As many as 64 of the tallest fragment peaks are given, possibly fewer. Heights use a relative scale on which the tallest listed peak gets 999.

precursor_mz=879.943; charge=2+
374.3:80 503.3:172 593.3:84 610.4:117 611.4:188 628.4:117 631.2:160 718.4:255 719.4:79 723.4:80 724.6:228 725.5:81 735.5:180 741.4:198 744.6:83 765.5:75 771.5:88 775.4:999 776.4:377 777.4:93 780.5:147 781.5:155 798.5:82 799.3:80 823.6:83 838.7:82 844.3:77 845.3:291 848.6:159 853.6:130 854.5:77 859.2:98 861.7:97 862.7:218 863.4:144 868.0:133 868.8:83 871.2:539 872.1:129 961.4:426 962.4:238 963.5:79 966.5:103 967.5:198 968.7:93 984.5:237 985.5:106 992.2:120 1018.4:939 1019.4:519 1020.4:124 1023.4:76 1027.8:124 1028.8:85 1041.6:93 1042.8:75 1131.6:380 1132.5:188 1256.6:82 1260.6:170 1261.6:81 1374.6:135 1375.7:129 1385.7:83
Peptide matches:
  ISALNELGWGSQEAQR, probability 99%
Modified residues: none
Elemental formula: C75H119N23O26
Calculated monoisotopic mass: 1757.8697 Da
Explained intensity: 69%
Backbone bonds with an ion: 11 of 15
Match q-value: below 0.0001
Precursor neutral mass: 1757.871 Da
Order taken from the database: S2-A3, S11-Q12, A14-R16
Fragment matches: 374.3 -> y3, 503.3 -> y4, 610.4 -> b6-H2O, 611.4 -> b6-NH3, 628.4 -> b6, 631.2 -> y5 or y11(2+), 718.4 -> y6, 719.4 -> y6 M+1, 723.4 -> b7-H2O, 741.4 -> b7, 744.6 -> y13(2+), 775.4 -> y7, 776.4 -> y7 M+1, 798.5 -> b8, 823.6 -> y15(2+), 871.2 -> prec-H2O(2+), 961.4 -> y8, 962.4 -> y8 M+1, 966.5 -> b9-H2O, 967.5 -> b9-NH3, 968.7 -> b9-NH3 M+1, 984.5 -> b9, 985.5 -> b9 M+1, 1018.4 -> y9, 1019.4 -> y9 M+1, 1023.4 -> b10-H2O, 1041.6 -> b10, 1131.6 -> y10, 1132.5 -> y10 M+1, 1256.6 -> b12, 1260.6 -> y11, 1261.6 -> y11 M+1, 1374.6 -> y12, 1375.7 -> y12 M+1, 1385.7 -> b13

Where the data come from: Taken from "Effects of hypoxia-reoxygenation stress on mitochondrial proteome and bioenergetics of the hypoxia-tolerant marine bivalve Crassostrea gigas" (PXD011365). Species sampled: Magallana gigas. Sample details: material: gill mitochondria; extract: phosphoprotein-enriched mitochondrial proteins. Protease: trypsin. Fragment m/z values are accurate only to about 0.5.